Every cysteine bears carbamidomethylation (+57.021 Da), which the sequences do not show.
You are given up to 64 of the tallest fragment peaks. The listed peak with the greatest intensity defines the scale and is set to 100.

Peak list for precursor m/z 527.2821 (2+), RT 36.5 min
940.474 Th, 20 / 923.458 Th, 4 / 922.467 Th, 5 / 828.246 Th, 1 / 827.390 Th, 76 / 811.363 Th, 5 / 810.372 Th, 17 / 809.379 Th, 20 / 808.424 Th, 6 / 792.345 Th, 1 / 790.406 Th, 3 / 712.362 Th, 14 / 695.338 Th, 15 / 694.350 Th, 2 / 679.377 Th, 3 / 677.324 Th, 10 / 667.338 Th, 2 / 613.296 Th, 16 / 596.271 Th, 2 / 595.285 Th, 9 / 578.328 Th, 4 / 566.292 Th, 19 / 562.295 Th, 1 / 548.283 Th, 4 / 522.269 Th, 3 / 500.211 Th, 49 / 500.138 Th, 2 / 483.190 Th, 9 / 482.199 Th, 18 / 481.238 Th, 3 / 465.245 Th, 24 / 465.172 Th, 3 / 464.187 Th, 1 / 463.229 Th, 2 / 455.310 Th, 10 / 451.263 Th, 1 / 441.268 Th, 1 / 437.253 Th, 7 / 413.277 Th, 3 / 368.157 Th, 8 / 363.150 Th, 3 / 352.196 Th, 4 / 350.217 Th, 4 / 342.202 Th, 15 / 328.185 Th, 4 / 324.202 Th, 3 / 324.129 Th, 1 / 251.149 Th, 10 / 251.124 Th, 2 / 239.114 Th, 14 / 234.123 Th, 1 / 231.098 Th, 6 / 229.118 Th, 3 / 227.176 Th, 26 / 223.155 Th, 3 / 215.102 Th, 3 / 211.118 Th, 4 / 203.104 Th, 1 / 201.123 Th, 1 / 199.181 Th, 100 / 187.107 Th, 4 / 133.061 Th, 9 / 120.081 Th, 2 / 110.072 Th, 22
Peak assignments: 199.181 a2, 827.390 y7, 500.211 y4, 227.176 b2, 465.245 internal-DVIH, 110.072 imm(H), 940.474 y8, 809.379 y7-H2O, 482.199 y4-H2O, 613.296 y5, 342.202 b3, 695.338 y6-NH3, 239.114 internal-HT, 712.362 y6, 251.149 internal-IH, 595.285 y5-H2O, 133.061 y1, 368.157 internal-HTE, 231.098 internal-TE, 922.467 y8-H2O, 328.185 internal-LDV, 211.118 internal-HT-CO, 350.217 internal-VIH, 352.196 internal-IHT, 187.107 internal-DV-CO, 413.277 a4, 481.238 internal-IHTE, 215.102 internal-DV, 223.155 internal-IH-CO, 229.118 internal-LD, 363.150 y3, 596.271 y5-NH3, 694.350 y6-H2O, 203.104 internal-TE-CO, 441.268 b4, 201.123 internal-LD-CO
Shortlist:
#1 LLDVIHTEN: 99%
Modified residues: none
Chemical formula: C46H76N12O16
Calculated mass: 1052.5502 Da
Matched intensity: 80%
Bonds covered: 7 of 8
Organism: Homo sapiens
Stretches of unproven order: T7-E8

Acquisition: The specimen is from Homo sapiens. Fragmentation: HCD.